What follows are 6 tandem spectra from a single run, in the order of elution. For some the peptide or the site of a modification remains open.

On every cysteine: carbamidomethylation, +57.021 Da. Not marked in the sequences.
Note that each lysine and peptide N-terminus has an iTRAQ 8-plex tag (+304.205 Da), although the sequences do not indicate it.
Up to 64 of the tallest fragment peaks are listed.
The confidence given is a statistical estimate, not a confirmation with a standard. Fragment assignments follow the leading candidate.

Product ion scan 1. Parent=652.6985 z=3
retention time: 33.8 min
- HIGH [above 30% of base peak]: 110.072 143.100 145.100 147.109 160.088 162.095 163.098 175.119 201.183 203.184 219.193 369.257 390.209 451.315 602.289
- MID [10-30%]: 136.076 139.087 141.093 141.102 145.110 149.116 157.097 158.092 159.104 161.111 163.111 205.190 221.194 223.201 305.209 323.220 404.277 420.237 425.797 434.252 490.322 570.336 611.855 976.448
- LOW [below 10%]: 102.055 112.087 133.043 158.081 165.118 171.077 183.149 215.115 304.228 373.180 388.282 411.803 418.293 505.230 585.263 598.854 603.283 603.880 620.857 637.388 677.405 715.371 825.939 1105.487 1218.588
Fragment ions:
y1 175.119
y4 390.209
y5 505.230
y6 602.289
y7 715.371
y9 976.448
y10 1105.487
y11 1218.588
b1^2 369.257
b2^2 425.797
b3^2 490.322
b4^2 570.336
b5^2 620.857
b6^2 677.405
y1-NH3 158.092
y2-NH3 215.115
y4-NH3 373.180
y6-NH3 585.263
b5-H2O^2 611.855
immonium E 102.055
immonium R-NH3 112.087
immonium C(cam) 133.043
Putative peptide: KLECTLPDGTGR as its M+1 isotope [confident, 99%]
Chemical formula: C69[13C]14H143N23[15N]2O26S; Backbone bonds with an ion: 9 of 11; Protein: Nidogen-2 (NID2, Q14112)

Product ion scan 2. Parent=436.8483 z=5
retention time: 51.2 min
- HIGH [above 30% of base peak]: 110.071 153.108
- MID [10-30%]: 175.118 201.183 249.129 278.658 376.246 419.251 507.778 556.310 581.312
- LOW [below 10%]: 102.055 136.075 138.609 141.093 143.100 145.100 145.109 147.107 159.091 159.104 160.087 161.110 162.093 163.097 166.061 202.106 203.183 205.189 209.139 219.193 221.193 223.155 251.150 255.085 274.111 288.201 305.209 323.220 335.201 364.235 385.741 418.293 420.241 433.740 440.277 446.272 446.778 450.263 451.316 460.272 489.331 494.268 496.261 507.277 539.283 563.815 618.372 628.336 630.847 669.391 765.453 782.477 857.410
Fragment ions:
y1 175.118
y3^2 385.741
y4^2 450.263
y5^2 507.778
y6^2 581.312
y7^2 630.847
b1 419.251
b2 556.310
b2^2 278.658
b3 669.391
b3^2 335.201
b4 782.477
b5^2 460.272
b2-NH3 539.283
b4-NH3 765.453
internal HL-CO 223.155
internal HL 251.150
internal HLL 364.235
immonium E 102.055
immonium H 110.071
immonium Y 136.075
whole tag 305.209
Putative peptide: NHLLHVFDEYKR as its M+1 isotope [confident, 99%]
Chemical formula: C86[13C]14H155N27[15N]2O25; Backbone bonds with an ion: 10 of 11; Protein: Annexin A4 (ANXA4, P09525)

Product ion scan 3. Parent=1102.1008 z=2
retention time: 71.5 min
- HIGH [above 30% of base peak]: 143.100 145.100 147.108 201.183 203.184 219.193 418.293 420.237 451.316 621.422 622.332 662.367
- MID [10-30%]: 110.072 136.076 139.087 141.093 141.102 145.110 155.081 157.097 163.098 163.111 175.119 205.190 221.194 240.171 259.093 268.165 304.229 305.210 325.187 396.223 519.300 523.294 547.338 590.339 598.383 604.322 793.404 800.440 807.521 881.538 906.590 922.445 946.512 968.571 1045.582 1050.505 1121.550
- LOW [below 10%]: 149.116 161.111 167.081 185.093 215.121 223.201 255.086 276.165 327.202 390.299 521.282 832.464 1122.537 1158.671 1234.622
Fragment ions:
y1 451.316
y2 598.383
y5 881.538
y6 968.571
b1 418.293
b2 547.338
b3 662.367
b4 793.404
b5 922.445
b6 1050.505
b7 1121.550
b8 1234.622
a1 390.299
whole tag 305.210
Putative peptide: LEDMEQALSPSVFK as its M+1 isotope [confident, 99%]
Chemical formula: C84[13C]14H160N22[15N]2O30S; Backbone bonds with an ion: 11 of 13; Protein: Plasma protease C1 inhibitor (SERPING1, P05155)

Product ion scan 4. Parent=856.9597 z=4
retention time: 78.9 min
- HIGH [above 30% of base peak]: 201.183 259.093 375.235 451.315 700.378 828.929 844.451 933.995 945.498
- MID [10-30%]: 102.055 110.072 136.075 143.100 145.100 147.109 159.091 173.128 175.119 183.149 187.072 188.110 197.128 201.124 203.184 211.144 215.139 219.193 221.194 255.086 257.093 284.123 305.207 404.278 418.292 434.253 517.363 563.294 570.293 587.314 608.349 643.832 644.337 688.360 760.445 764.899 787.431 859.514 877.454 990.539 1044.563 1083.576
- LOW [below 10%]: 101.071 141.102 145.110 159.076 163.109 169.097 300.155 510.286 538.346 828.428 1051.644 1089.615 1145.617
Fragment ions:
y1 175.119
y3 375.235
y5 587.314
y6 688.360
y7 787.431
y8 844.451
y9 945.498
y10 1044.563
y11 1145.617
b1 434.253
b2 563.294
b8^2 643.832
b9^2 700.378
b10^2 764.899
b11^2 828.929
b12^2 877.454
b13^2 933.995
b14^2 990.539
b16^2 1083.576
internal TG 159.076
internal TV-CO 173.128
internal PL-CO 183.149
internal GE 187.072
internal LT-H2O 197.128
internal TV 201.124
internal PL 211.144
internal LT 215.139
internal LGE 300.155
immonium Q 101.071
immonium E 102.055
b8^2 isotope 644.337
Putative peptide: EEPPRPEFLEQPLLGELTVTGVTPDSLR as its M+1 isotope [confident, 99%]
Chemical formula: C146[13C]7H247N38[15N]O49; Backbone bonds with an ion: 19 of 27; Protein: Tenascin-X (TNXB, P22105)

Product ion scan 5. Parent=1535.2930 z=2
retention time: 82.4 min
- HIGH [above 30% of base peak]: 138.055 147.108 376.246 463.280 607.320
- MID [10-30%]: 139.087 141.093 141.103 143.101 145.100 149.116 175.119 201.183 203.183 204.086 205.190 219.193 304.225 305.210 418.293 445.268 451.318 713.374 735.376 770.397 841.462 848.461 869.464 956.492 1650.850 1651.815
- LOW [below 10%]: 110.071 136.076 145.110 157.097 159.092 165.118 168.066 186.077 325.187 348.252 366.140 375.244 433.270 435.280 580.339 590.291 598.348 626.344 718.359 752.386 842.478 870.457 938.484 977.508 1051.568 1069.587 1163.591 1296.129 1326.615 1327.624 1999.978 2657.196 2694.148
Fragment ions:
y1 175.119
y5 607.320
y6 735.376
y7 848.461
y8 977.508
y9 1163.591
y13 1650.850
b1 376.246
b2 463.280
b3 626.344
b4 713.374
b5 770.397
b6 869.464
b7 956.492
b8 1069.587
y5-NH3 590.291
y6-NH3 718.359
b2-H2O 445.268
b5-H2O 752.386
b7-H2O 938.484
b8-H2O 1051.568
a1 348.252
a2 435.280
a3 598.348
internal GV 157.097
internal PVQ 325.187
immonium Y 136.076
immonium W 159.092
whole tag 305.210
Putative peptide: ASYSGVSLFSNPVQYWEIQPSTFR as its M+2 isotope [leaning, 70%]; else ASYSGVSLFSNPVQ(deam)YWEIQPSTFR as its M+1 isotope [doubtful, 10%]; else ASYSGVSLFSN(deam)PVQYWEIQPSTFR as its M+1 isotope [doubtful, 5%]
The 1 Da shift has two readings: isotope or deamidation.
Protein: Decorin (DCN, P07585)

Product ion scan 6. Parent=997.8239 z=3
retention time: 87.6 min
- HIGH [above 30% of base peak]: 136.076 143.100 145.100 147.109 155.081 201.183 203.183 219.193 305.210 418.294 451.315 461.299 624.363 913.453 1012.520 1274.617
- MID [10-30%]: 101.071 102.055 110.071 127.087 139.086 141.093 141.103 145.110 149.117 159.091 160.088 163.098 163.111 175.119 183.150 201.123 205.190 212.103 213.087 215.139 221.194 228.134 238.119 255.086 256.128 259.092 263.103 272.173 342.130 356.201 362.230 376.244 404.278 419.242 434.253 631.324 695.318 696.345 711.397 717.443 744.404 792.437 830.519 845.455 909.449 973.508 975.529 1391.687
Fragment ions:
y1 175.119
y2 272.173
y3 419.242
y5 695.318
y7 909.449
b1 362.230
b2 461.299
b3 624.363
b4 711.397
b6 913.453
b7 1012.520
b9 1274.617
y6-CH4SO 744.404
y7-CH4SO 845.455
y8-CH4SO 973.508
y12-CH4SO 1391.687
internal PGT-H2O 238.119
internal PGT 256.128
immonium Q 101.071
immonium E 102.055
immonium Y 136.076
whole tag 305.210
Putative peptide: GVYSSDVFDIFPGTYQTLEM(ox)FPR as its M+2 isotope [fairly confident, 95%]
Chemical formula: C131[13C]7H201N30[15N]O41S; Backbone bonds with an ion: 12 of 22; Protein: Ceruloplasmin (CP, P00450)

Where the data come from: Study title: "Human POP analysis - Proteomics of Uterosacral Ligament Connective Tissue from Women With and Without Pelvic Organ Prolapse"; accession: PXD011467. Sample from Homo sapiens. Sample details: material: uterosacral ligament connective tissue. Proteolysis: trypsin. Instrument = Q Exactive.